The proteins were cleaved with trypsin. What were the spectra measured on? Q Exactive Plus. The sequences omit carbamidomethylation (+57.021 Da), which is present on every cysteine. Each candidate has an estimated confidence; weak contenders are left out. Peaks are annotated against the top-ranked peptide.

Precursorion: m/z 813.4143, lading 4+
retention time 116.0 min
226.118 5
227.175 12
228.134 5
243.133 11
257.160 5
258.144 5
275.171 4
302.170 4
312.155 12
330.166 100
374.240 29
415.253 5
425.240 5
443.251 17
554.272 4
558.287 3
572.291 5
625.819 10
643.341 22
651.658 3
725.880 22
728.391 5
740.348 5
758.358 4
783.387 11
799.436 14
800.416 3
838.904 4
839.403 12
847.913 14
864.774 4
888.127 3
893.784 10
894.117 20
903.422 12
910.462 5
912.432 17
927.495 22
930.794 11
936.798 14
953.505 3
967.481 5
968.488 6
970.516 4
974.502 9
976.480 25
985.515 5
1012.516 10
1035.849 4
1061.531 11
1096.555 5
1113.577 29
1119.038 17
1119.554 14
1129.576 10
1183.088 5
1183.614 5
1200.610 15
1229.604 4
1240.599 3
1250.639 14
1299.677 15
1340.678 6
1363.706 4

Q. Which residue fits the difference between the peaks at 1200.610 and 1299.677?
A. Taking the difference yields 99.067, in agreement with valine (V), residue mass 99.068.

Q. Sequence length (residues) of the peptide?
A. Number of residues: 28.

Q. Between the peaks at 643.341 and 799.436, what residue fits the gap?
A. The match is arginine (R): gap 156.095, residue mass 156.101.

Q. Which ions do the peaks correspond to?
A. {"275.171": "y2", "374.240": "y3", "643.341": "y6", "799.436": "y7", "927.495": "y8", "1113.577": "y9", "1250.639": "y10", "625.819": "y10++", "1363.706": "y11", "725.880": "y12++", "783.387": "y13++", "847.913": "y14++", "912.432": "y15++", "976.480": "y16++", "1061.531": "y18++", "1119.038": "y19++", "1183.088": "y20++", "864.774": "y22+++", "893.784": "y23+++", "936.798": "y24+++", "974.502": "y25+++", "330.166": "b3", "443.251": "b4", "572.291": "b5", "1129.576": "b10", "1200.610": "b11", "1299.677": "b12", "257.160": "y2-H2O", "258.144": "y2-NH3", "910.462": "y8-NH3", "1096.555": "y9-NH3", "838.904": "y14-H2O++", "839.403": "y14-NH3++", "903.422": "y15-H2O++", "967.481": "y16-H2O++", "312.155": "b3-H2O", "425.240": "b4-H2O", "554.272": "b5-H2O", "302.170": "a3", "415.253": "a4", "227.175": "LL internal", "228.134": "LN internal", "243.133": "EL internal", "894.117": "y23+++ isotope"}

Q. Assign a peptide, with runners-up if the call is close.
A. SELLESLNKDAVKEEDSLHWQRPGDVQK
P(correct): 0.99
Next best: none close

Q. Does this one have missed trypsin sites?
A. 2 left uncut: after K9 and K13.

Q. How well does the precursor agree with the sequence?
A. m/z (calc) = 813.4139; error = +0.5 ppm.

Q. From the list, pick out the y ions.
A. y2, y3, y6, y7, y8, y9, y10, y11, y12, y13, y14, y15, y16, y18, y19, y20, y22, y23, y24 and y25.